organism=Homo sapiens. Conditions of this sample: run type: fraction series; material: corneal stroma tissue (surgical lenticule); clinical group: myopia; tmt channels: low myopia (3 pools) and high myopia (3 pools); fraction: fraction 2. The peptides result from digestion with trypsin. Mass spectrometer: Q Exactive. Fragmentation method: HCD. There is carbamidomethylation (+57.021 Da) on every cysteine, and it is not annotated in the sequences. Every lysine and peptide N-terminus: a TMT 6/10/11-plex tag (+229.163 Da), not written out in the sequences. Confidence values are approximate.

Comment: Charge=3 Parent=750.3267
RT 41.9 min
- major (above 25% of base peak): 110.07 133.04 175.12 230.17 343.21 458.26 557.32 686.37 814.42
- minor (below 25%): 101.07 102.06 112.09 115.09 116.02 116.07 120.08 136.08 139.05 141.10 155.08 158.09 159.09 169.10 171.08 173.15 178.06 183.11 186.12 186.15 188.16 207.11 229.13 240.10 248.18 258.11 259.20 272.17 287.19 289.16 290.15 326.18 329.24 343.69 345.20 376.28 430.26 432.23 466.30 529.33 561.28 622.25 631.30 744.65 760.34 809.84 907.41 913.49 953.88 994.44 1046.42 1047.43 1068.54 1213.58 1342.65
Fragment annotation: none made
Rank 1: none found